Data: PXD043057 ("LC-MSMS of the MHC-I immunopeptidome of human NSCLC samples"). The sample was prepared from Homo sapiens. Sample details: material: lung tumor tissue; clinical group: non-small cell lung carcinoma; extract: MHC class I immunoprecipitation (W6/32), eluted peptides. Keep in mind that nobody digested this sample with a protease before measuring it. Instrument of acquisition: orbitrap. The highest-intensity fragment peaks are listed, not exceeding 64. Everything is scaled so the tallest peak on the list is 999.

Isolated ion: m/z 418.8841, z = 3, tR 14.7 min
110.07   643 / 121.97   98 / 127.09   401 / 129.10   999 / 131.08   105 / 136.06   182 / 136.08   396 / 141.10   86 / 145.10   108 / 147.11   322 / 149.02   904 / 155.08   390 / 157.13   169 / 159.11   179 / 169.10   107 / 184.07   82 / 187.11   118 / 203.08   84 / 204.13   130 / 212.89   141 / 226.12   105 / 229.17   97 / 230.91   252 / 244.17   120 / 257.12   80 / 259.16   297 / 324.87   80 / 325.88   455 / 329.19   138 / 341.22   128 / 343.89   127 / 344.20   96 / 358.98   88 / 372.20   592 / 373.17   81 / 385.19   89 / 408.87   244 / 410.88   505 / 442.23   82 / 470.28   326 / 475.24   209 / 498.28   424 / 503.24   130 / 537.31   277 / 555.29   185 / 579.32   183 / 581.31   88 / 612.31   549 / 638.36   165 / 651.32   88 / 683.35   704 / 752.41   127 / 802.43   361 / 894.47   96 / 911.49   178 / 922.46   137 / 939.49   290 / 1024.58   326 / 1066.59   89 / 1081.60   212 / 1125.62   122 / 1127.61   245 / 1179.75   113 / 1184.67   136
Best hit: RSAGMNTARYK
Match confidence: very likely
PTMs: none
Elemental formula: C51H87N19O16S
Precursor error: +0.5 ppm
Share of listed intensity explained: 23%
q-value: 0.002
Protein: Tryptophan--tRNA ligase, mitochondrial (WARS2, Q9UGM6)
Protein positions: 293-303
Stretches of unproven order: R1-G4, A8-Y10
Fragment matches:
m/z 147.11: y1
m/z 537.31: y4
m/z 638.36: y5
m/z 752.41: y6
m/z 442.23: y7^2
m/z 372.20: b4
m/z 503.24: b5
m/z 129.10: y1-18
m/z 922.46: y8-18
m/z 344.20: a4
m/z 475.24: a5
m/z 136.08: Imm-Y